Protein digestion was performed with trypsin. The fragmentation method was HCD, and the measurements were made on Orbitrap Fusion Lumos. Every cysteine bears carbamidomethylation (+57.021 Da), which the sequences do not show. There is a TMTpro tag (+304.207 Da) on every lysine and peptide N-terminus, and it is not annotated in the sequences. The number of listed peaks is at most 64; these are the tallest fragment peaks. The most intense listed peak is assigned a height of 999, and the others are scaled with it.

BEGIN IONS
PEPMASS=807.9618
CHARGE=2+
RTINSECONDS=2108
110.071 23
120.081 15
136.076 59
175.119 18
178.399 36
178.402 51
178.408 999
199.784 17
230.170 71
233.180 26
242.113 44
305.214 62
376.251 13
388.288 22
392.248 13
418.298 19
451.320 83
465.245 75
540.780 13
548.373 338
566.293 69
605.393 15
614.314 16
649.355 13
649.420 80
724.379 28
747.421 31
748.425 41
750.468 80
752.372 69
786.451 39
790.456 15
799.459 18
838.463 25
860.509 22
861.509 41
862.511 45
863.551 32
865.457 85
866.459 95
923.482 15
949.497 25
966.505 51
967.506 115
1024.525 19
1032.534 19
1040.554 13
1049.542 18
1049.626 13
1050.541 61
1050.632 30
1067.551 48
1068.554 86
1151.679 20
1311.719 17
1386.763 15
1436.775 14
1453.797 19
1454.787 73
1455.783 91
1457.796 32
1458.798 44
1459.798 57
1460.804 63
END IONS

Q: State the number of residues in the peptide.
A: 8 residues in total.

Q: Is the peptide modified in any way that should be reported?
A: None.

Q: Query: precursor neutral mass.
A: From (m/z − 1.00728) × 2 we get 1613.909 Da.

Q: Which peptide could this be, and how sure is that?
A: CTWLTTPK
Match confidence: 99%
Could also be: none in contention

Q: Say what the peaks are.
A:
- 305.214: cleaved tag
- 451.320: y1
- 465.245: b1
- 548.373: y2
- 566.293: b2
- 649.420: y3
- 724.379: a3
- 750.468: y4
- 752.372: b3
- 863.551: y5
- 865.457: b4
- 966.505: b5
- 1049.542: b6-H2O
- 1049.626: y6
- 1067.551: b6

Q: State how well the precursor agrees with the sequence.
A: The m/z should be 807.9621 in theory, so the error is -0.4 ppm.

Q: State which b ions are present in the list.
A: b1, b2, b3, b4, b5 and b6.

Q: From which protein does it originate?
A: Ribosome quality control complex subunit TCF25 (TCF25, Q9BQ70), residues 216 to 223.